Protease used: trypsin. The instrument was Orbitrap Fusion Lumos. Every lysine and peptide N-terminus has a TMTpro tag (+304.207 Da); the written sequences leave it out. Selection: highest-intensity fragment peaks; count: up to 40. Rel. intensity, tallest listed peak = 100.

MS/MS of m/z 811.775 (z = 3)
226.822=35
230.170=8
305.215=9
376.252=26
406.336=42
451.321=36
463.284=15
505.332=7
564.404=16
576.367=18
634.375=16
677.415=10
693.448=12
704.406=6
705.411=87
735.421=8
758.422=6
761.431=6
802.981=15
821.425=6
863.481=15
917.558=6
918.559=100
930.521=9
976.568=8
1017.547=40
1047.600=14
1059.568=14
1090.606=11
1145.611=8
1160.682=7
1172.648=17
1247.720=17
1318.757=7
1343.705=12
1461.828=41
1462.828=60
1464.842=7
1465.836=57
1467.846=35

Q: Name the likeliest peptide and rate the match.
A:
1. TVETQLNPTQPVNQQIYR: confident

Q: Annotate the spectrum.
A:
m/z 305.22: cleaved tag
m/z 505.33: b2
m/z 634.38: b3
m/z 735.42: b4
m/z 821.43: y6
m/z 863.48: b5
m/z 976.57: b6
m/z 1017.55: y8
m/z 1090.61: b7
m/z 1145.61: y9
m/z 1343.71: y11
Likely interfering peptide: ASLEPQELK (2+, m/z 811.98): y1 451.32, b2 463.28, y2 564.40, b3 576.37, y3 693.45, b4 705.41, y5 918.56, b6 930.52, y6 1047.60, b7 1059.57, y7 1160.68, b8 1172.65, y8 1247.72